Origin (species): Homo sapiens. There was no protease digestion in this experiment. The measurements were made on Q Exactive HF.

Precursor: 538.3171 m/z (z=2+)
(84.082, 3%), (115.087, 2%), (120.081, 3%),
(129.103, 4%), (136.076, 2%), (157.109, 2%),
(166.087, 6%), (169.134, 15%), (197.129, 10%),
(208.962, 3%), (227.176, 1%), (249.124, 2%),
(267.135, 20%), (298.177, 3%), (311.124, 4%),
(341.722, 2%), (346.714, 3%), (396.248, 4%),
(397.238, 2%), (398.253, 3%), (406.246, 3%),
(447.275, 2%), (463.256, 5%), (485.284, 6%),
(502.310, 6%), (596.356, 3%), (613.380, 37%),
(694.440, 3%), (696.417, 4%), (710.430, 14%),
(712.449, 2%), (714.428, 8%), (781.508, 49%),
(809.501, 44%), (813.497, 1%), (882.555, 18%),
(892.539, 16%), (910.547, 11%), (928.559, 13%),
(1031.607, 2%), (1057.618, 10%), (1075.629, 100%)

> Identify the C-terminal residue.
Phenylalanine (F)

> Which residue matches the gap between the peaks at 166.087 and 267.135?
Gap: 101.048 | Match: threonine (T) | Residue mass: 101.048

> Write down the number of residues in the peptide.
9 amino acid residues.

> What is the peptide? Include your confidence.
1) RQLSKPVTF 0.99

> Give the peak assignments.
Imm-K-17 at 84.082, Imm-F at 120.081, y1 at 166.087, y2-18 at 249.124, y2 at 267.135, internal PVT at 298.177, b6-18(2+) at 346.714, b7-18(2+) at 396.248, b3 at 398.253, y4 at 463.256, b4 at 485.284, b5-17 at 596.356, b5 at 613.380, b6 at 710.430, a7 at 781.508, b7 at 809.501, a8 at 882.555, b8-18 at 892.539, b8 at 910.547, precursor at 1075.629

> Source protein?
Cytochrome P450 4B1 (CYP4B1, P13584), residues 385 to 393.

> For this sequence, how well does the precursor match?
+1.0 ppm, based on a calculated m/z of 538.3166.

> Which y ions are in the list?
y1, y2 and y4.